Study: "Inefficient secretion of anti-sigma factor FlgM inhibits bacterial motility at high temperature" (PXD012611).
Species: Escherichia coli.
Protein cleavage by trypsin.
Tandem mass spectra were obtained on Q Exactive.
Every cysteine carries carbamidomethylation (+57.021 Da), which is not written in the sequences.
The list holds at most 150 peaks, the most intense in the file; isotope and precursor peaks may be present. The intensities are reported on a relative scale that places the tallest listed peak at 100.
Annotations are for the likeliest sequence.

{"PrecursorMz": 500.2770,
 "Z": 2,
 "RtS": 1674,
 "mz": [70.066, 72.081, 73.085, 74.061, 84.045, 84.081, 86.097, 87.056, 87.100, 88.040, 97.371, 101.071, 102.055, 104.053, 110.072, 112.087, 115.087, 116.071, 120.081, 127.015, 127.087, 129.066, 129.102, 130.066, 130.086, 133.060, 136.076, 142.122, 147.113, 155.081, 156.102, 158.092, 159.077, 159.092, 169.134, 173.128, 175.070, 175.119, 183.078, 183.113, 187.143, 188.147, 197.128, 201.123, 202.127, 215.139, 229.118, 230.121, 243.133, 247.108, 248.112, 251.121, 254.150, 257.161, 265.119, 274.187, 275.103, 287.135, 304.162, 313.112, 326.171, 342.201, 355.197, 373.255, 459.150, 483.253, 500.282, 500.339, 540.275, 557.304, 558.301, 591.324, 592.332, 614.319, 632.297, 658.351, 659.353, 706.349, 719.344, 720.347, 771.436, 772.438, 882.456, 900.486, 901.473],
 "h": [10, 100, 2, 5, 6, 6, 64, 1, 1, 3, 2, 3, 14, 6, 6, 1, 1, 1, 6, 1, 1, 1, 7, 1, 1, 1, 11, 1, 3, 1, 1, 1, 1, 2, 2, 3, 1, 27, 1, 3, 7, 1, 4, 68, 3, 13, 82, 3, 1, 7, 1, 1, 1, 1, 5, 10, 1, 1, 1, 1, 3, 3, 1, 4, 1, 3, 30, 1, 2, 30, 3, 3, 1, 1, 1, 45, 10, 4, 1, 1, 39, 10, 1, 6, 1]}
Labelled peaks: 72.081 is immonium V, 229.118 is b2, 201.123 is a2, 86.097 is immonium L/I, 658.351 is y6, 771.436 is y7, 557.304 is y5, 175.119 is y1, 102.055 is immonium E, 215.139 is int. IT, 659.353 is y6 M+1, 772.438 is y7 M+1, 70.066 is immonium P, 187.143 is int. IT-CO, 900.486 is y8, 84.045 is immonium E-H2O, 74.061 is immonium T, 197.128 is int. PV, 230.121 is b2 M+1, 342.201 is b3, 483.253 is y4-NH3, 202.127 is a2 M+1, 326.171 is int. PVE, 73.085 is immonium V M+1, 169.134 is int. PV-CO, 540.275 is y5-NH3, 87.100 is immonium L/I M+1, 287.135 is y2-NH3, 127.087 is int. GP-CO, 304.162 is y2, 155.081 is int. GP, 254.150 is int. GPV, 158.092 is y1-NH3, 112.087 is immonium R-NH3, 355.197 is int. TGPV, 243.133 is int. EI, 159.077 is int. TG, 188.147 is int. IT-CO M+1
ID: VEITGPVER
Chance of being right: 99%
Close rivals: n/a
Chemical formula: C43H74N12O15
Calculated mass: 998.5397 Da
Precursor error: -0.2 ppm
Matched intensity: 79%
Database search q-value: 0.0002
Organism: Escherichia coli
Measured neutral mass: 998.539 Da